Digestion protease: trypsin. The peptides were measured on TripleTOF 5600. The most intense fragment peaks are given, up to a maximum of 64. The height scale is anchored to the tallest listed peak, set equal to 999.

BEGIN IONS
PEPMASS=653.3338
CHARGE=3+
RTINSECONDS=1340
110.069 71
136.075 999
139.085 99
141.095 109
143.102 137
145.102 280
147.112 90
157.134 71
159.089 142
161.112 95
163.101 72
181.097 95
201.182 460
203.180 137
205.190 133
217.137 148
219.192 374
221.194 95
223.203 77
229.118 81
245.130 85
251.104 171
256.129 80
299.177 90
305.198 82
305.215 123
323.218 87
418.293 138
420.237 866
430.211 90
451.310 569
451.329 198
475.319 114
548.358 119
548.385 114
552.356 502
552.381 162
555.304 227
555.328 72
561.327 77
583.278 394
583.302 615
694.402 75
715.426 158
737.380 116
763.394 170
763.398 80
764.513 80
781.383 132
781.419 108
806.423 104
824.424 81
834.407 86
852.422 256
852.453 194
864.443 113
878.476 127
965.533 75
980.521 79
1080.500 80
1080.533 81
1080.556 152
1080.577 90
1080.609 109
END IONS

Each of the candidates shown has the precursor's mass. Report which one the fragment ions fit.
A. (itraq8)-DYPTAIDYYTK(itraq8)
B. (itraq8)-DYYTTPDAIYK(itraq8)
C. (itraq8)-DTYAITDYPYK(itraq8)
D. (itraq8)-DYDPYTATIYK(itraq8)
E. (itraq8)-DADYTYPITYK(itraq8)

It is A, (itraq8)-DYPTAIDYYTK(itraq8). Compare the matched b and y ions: 10 for A, 3 for B, 2 for C, 3 for D and 3 for E.

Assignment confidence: firm
Peak annotations:
- Y immonium, 136.075
- b1, 420.237
- b2, 583.302
- y1, 451.310
- y2, 552.356
- a2, 555.304
- b5, 852.453
- b4-H2O, 763.394
- y3, 715.426
- b7, 1080.556
- y4, 878.476
- tag ion, 305.215
- b4, 781.419
- b5-H2O, 834.407
- int. ID, 229.118
- b6, 965.533